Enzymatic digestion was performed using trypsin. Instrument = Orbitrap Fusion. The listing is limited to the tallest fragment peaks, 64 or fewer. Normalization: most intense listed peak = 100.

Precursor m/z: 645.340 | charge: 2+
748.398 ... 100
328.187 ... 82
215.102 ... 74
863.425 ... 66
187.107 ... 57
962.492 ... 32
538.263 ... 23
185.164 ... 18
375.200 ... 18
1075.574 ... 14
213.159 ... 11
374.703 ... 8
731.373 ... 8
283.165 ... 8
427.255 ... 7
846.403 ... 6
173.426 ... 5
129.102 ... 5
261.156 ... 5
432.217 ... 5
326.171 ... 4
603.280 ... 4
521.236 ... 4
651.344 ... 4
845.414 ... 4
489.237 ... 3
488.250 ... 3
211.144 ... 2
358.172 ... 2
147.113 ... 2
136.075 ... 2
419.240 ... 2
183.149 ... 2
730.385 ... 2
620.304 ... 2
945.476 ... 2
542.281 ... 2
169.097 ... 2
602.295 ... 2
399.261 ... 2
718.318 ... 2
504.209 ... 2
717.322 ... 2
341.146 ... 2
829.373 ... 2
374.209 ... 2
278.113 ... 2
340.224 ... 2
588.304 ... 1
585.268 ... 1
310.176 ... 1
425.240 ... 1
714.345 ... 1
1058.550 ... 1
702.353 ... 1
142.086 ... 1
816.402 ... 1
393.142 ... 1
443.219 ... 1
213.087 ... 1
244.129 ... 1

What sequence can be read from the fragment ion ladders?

A precursor at m/z 645.340 with charge 2+ means a neutral mass of 1288.665 Da.

y ladder from the C-terminus, baseline water + proton = 19.018:
y1 147.113: +128.095 = K
y2 261.156: +114.043 = N
y3 375.200: +114.044 = N
y4 538.263: +163.063 = Y
y5 651.344: +113.081 = L/I
y6 748.398: +97.054 = P
y7 863.425: +115.027 = D
y8 962.492: +99.067 = V
y9 1075.574: +113.082 = L/I
What remains between the final y ion and the whole peptide (MH+)? 214.10 = a gap that may be D + V (this step gives no order)

b-ion ladder, read starting at the N-terminus, from a single proton (1.007):
b2 215.102: +214.095 = a gap that may be D + V (this step gives no order)
b3 328.187: +113.085 = L/I
b4 427.255: +99.068 = V
b5 542.281: +115.026 = D

These singly charged ions give only part of the sequence: {214.095}LVDPLYNNK. Read L as L or I.

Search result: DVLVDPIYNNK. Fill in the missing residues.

214.095 = DV (calculated 214.095)
Calculated mass 1288.666 Da; observed 1288.665 Da.

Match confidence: 0.99
Fragment ions: 147.113 -> y1 | 261.156 -> y2 | 375.200 -> y3 | 538.263 -> y4 | 651.344 -> y5 | 748.398 -> y6 | 374.703 -> y6(2+) | 863.425 -> y7 | 432.217 -> y7(2+) | 962.492 -> y8 | 1075.574 -> y9 | 215.102 -> b2 | 328.187 -> b3 | 427.255 -> b4 | 542.281 -> b5 | 129.102 -> y1-H2O | 244.129 -> y2-NH3 | 358.172 -> y3-NH3 | 521.236 -> y4-NH3 | 731.373 -> y6-NH3 | 845.414 -> y7-H2O | 846.403 -> y7-NH3 | 1058.550 -> y9-NH3 | 310.176 -> b3-H2O | 187.107 -> a2 | 399.261 -> a4 | 183.149 -> int. PI-CO | 185.164 -> int. VL-CO | 211.144 -> int. PI | 213.087 -> int. DP | 213.159 -> int. VL | 278.113 -> int. YN | 326.171 -> int. DPI | 374.209 -> int. PIY | 425.240 -> int. LVDP | 488.250 -> int. PIYN | 489.237 -> int. DPIY | 602.295 -> int. PIYNN | 136.075 -> Y immonium